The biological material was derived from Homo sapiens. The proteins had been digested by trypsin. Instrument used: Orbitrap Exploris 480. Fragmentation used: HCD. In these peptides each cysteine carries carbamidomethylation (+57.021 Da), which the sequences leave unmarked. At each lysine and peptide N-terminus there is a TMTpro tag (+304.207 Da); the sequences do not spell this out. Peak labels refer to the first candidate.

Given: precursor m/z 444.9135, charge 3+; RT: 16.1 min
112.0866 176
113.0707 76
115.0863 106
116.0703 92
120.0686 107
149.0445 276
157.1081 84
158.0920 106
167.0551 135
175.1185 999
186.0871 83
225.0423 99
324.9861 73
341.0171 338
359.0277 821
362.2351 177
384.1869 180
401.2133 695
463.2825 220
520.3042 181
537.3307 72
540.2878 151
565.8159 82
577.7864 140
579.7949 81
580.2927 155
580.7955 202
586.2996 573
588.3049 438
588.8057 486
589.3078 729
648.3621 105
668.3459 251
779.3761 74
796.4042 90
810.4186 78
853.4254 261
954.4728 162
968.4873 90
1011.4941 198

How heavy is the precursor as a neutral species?
Subtract 1.00728 from the m/z and multiply the result by 3: 1331.719 Da.

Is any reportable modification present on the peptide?
Modifications to report: none.

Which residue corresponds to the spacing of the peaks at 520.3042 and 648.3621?
Subtraction gives 128.0579, which matches the residue mass of glutamine (Q) (128.0586).

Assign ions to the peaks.
y1 (175.1185); y3 (401.2133); b1 (362.2351); b2 (463.2825); b3 (520.3042); b4 (648.3621); y1-H2O (157.1081); y1-NH3 (158.0920); y3-NH3 (384.1869); y4-NH3 (540.2878); y5-NH3 (668.3459); y6-NH3 (796.4042); y7-NH3 (853.4254); y8-NH3 (954.4728); imm(R-NH3) (112.0866)

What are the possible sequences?
1. GTGQQRPER (confidence 0.99)

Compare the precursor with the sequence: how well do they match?
From the calculated m/z, 444.9150, an error of -3.3 ppm follows.

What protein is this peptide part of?
Collagen alpha-1(VI) chain (COL6A1, P12109), residues 880 to 888.